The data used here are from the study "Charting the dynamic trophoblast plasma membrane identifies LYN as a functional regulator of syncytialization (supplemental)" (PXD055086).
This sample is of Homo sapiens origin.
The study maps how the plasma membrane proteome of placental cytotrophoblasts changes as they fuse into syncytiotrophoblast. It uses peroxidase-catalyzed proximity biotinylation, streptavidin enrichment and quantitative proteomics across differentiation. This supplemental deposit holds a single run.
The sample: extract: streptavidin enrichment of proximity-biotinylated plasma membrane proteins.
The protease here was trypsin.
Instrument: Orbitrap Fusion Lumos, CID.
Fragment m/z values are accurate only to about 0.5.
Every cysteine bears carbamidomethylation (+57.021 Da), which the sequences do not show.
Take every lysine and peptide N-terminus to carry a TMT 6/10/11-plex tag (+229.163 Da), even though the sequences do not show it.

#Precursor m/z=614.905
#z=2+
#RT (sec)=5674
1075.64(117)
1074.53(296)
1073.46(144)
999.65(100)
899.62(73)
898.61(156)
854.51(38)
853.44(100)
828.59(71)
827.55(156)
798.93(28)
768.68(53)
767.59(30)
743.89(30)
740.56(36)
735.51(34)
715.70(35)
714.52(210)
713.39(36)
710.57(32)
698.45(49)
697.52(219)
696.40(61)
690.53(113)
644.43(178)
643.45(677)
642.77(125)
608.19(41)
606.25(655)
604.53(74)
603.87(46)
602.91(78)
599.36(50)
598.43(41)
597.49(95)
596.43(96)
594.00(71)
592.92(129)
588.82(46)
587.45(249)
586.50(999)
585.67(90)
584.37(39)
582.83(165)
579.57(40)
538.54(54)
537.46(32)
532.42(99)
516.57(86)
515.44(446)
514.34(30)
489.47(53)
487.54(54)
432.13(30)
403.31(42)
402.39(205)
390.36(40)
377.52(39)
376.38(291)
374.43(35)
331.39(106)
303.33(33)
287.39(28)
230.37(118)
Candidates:
1. TALQPLK | 99%
PTMs: only the fixed ones; Theoretical neutral mass: 1227.7957 Da; Explained intensity: 64%; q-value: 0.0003; Source protein: CD276 antigen (CD276, Q5ZPR3); Organism: Homo sapiens; Observed mass: 1227.795 Da
Ion assignments:
376.38 y1+
489.47 y2+
586.50 y3+
714.52 y4+
827.55 y5+
898.61 y6+
331.39 b1+
402.39 b2+
515.44 b3+
643.45 b4+
740.56 b5+
697.52 y4-NH3+
303.33 a1+
374.43 a2+
487.54 a3+
606.25 precursor-H2O++
377.52 y1+ M+1
403.31 b2+ M+1
516.57 b3+ M+1
587.45 y3+ M+1
644.43 b4+ M+1
698.45 y4-NH3+ M+1
715.70 y4+ M+1
828.59 y5+ M+1
899.62 y6+ M+1